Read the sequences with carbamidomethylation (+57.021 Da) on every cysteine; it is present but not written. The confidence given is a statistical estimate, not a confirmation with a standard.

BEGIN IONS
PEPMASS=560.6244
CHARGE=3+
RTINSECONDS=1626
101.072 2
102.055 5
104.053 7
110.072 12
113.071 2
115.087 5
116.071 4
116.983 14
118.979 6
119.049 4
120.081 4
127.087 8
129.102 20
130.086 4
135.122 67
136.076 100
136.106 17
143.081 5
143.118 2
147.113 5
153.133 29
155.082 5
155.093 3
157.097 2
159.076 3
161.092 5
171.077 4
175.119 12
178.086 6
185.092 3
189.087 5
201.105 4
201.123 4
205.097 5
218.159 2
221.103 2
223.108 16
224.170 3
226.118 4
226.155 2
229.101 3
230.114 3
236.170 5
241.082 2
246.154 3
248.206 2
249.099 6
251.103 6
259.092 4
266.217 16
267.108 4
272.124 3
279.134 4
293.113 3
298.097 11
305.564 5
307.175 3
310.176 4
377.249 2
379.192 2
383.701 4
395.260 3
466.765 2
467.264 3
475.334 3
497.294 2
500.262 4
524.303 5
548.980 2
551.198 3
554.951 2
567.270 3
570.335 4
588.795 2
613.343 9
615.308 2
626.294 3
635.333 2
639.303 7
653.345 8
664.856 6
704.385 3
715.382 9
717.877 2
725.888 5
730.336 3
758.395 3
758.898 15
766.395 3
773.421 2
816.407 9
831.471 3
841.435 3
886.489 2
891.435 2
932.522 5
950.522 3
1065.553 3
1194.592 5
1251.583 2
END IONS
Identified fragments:
153.133	y1 +K(+6)
266.217	y2 +I
395.260	y3 +E
524.303	y4 +E
653.345	y5 +E
816.407	y6 +Y
950.522	y7 +K(+6)
1065.553	y8 +D
1194.592	y9 +E
664.856	y10^2+ +K(+6)
715.382	y11^2+ +T
758.898	y12^2+ +S
251.103	b2 +YS
615.308	b5 +TK(+6)E
730.336	b6 +D
135.122	y1-18
136.106	y1-17
248.206	y2-18
377.249	y3-18
635.333	y5-18
466.765	y7-18^2+
588.795	y9-18^2+
223.108	a2
554.951	precursor-17^3+
161.092	internal ST-28
171.077	internal ST-18
189.087	internal ST
218.159	internal TK(+6)-18
236.170	internal TK(+6)
241.082	internal EE-18
259.092	internal EE
293.113	internal YE
379.192	internal K(+6)ED
551.198	internal YEEE
102.055	immonium E
136.076	immonium Y
467.264	y7-18^2+ M+1
Match: YSTK(+6)EDK(+6)YEEEIK(+6), firm
Modified residues: a heavy SILAC label on K4, a heavy SILAC label on K7 and a heavy SILAC label on K13
Elemental formula: C55[13C]18H112N16O28
Precursor error: +4.6 ppm
Bond coverage: 12 of 12
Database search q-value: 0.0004
Protein: Tropomyosin beta chain (Tpm2, P58774)
Precursor neutral mass: 1678.851 Da
Stretches of unproven order: none

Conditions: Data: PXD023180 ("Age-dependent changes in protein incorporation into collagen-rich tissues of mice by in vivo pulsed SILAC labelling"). The specimen is from Mus musculus. Sample conditions: treatment: pulsed SILAC heavy lysine diet. Digestion protease: trypsin. Fragmentation was done with HCD.